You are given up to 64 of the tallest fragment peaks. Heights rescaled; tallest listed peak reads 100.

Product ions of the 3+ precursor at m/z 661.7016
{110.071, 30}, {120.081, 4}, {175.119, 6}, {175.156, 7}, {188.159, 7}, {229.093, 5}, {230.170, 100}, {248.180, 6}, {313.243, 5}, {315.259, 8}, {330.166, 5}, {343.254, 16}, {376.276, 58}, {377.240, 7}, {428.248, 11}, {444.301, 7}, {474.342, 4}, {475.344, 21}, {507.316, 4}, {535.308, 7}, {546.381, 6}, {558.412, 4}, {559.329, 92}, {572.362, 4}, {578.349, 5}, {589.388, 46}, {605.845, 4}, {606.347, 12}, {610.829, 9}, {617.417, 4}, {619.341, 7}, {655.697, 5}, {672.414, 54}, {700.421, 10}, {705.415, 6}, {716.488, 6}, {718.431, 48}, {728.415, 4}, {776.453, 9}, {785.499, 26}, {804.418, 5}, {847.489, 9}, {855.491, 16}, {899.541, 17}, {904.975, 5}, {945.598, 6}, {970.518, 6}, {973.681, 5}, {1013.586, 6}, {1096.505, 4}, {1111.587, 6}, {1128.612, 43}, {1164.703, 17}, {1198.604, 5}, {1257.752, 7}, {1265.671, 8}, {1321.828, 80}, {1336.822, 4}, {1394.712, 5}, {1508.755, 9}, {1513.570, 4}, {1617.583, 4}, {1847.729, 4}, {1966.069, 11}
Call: (tmt)-LTDIINNDHENVK(tmt) (firm)
Modifications: a TMT 6/10/11-plex tag on the N-terminus and a TMT 6/10/11-plex tag on K13
Calculated monoisotopic mass: 1982.0838 Da
Error: -0.4 ppm
Explained intensity: 70%
Source protein: Glycerol-3-phosphate dehydrogenase 1-like protein (Gpd1l, Q3ULJ0)
Taxon: Mus musculus
Neutral mass: 1982.083 Da
Order not shown by the fragments: none
Peak labels:
  376.276 y1
  475.344 y2
  589.388 y3
  718.431 y4
  855.491 y5
  428.248 y5++
  970.518 y6
  1198.604 y8
  343.254 b1
  444.301 b2
  559.329 b3
  672.414 b4
  785.499 b5
  899.541 b6
  1013.586 b7
  1128.612 b8
  1265.671 b9
  1394.712 b10
  1508.755 b11
  804.418 b12++
  572.362 y3-NH3
  700.421 y4-H2O
  1111.587 b8-NH3
  315.259 a1
  655.697 precursor-H2O+++
  229.093 NN internal
  330.166 TDI internal
  110.071 imm(H)
  230.170 intact tag

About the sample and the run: The biological source of the sample is Mus musculus. Sample conditions: strain: C57BL/6J; genotype: wild type. Peptides were generated by digestion with trypsin. The instrument used was Orbitrap Fusion Lumos.